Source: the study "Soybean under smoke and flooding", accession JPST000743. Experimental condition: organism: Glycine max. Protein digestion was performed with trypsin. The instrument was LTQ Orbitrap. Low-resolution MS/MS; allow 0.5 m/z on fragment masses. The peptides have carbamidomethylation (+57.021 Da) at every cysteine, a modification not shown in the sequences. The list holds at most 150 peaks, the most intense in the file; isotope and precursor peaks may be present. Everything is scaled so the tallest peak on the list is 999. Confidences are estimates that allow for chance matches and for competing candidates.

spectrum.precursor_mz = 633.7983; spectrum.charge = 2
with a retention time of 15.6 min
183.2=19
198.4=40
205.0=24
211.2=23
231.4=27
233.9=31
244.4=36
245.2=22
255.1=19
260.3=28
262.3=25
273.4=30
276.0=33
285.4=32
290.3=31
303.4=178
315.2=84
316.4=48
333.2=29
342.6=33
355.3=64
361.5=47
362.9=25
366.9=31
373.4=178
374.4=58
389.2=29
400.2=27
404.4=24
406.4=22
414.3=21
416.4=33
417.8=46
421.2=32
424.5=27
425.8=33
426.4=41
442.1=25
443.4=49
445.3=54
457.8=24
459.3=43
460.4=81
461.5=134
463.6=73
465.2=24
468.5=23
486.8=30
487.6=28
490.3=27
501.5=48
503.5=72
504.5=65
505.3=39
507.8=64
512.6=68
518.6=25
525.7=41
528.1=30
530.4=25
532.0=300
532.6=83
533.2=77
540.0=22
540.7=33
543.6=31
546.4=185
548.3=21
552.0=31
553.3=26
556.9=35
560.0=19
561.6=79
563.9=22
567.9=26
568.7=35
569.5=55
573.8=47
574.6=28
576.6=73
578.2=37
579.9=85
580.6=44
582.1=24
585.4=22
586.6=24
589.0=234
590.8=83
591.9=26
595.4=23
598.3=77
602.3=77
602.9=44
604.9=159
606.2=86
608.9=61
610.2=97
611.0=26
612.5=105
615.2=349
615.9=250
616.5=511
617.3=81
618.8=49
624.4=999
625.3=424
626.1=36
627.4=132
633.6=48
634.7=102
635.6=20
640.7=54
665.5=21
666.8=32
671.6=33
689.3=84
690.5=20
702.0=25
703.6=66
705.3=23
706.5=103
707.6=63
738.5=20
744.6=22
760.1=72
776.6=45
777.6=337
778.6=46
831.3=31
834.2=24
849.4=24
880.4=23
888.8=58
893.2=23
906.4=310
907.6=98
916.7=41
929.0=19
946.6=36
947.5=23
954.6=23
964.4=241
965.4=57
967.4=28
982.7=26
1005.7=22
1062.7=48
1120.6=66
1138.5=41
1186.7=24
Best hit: GFGVEACGADRK
Estimated probability: 99%
Precursor mass error: -0.2 ppm
Backbone bonds with an ion: 9 of 11
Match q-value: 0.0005
Observed mass: 1265.582 Da
Peak assignments: precursor-H2O++ 624.4 | y7 777.6 | y8 906.4 | y10++ 532.0 | b10 964.4 | y5 546.4 | y2 303.4 | y6 706.5 | y6-NH3 689.3 | b11 1120.6 | b10 13C 965.4 | b5 490.3 | b3 262.3 | b9 849.4 | y9 1005.7